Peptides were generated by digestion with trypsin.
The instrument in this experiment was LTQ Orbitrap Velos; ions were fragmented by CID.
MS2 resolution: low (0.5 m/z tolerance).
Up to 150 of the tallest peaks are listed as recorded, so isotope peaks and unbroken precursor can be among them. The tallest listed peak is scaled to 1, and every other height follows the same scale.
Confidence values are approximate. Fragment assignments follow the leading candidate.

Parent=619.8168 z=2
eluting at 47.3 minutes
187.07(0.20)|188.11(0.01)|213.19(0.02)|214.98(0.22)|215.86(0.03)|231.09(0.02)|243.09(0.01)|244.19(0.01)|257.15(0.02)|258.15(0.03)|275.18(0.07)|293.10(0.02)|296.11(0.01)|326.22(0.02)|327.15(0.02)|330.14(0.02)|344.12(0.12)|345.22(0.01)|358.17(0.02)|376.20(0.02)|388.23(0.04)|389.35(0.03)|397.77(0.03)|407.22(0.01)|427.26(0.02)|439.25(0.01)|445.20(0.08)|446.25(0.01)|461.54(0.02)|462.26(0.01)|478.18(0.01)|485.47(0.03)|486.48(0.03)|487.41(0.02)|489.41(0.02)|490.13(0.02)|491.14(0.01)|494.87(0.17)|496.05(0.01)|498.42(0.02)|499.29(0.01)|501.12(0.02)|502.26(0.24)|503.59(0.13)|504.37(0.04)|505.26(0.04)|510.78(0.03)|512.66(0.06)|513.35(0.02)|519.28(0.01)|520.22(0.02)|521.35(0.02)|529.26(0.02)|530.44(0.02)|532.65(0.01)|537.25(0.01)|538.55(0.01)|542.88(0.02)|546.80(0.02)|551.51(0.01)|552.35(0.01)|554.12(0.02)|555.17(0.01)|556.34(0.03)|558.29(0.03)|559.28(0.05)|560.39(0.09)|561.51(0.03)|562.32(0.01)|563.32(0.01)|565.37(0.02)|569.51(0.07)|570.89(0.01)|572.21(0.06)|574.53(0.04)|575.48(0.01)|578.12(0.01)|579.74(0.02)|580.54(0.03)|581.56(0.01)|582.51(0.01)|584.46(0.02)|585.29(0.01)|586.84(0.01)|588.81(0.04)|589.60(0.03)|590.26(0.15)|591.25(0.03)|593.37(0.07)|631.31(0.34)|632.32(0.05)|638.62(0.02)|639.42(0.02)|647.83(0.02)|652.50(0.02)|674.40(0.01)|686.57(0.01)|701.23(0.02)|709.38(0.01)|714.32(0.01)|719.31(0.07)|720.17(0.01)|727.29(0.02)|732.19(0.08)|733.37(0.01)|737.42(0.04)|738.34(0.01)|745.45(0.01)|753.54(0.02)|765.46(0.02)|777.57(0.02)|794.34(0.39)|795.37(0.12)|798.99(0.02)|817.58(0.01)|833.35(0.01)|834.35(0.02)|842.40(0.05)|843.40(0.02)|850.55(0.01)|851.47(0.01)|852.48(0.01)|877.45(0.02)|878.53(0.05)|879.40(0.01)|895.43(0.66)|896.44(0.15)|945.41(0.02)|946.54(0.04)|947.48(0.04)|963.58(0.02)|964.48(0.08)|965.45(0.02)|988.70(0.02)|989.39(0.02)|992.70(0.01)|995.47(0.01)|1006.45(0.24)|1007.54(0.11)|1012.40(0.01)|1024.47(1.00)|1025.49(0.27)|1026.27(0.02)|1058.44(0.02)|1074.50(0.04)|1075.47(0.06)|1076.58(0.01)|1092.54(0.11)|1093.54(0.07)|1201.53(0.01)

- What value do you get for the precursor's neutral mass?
  (m/z − 1.00728) × 2 = 1237.619 Da.

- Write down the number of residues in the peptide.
  10 residues long.

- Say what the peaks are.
  187.07 [a2], 214.98 [b2], 258.15 [y2-NH3], 275.18 [y2], 344.12 [b3], 388.23 [y3], 397.77 [y6 2+], 427.26 [b4-H2O], 445.20 [b4], 446.25 [b4 13C], 502.26 [y4], 560.39 [y9-H2O 2+], 590.26 [b5-H2O], 591.25 [b5-H2O 13C], 631.31 [y5], 632.32 [y5 13C], 719.31 [b6-H2O], 720.17 [b6-H2O 13C], 737.42 [b6], 738.34 [b6 13C], 794.34 [y6], 795.37 [y6 13C], 834.35 [b7-NH3], 895.43 [y7], 896.44 [y7 13C], 947.48 [b8-NH3], 964.48 [b8], 965.45 [b8 13C], 1006.45 [y8-H2O], 1007.54 [y8-H2O 13C], 1024.47 [y8], 1025.49 [y8 13C], 1074.50 [b9-H2O], 1075.47 [b9-NH3], 1076.58 [b9-NH3 13C], 1092.54 [b9], 1093.54 [b9 13C]

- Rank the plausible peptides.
  TLETYENIQK (confidence 0.99)

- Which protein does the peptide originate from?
  Uncharacterized protein (mhp619, Q5ZZT8, Mesomycoplasma hyopneumoniae), residues 278 to 287.

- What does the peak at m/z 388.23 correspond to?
  m/z 388.23: y3, the last 3 residues (IQK), charge 1+.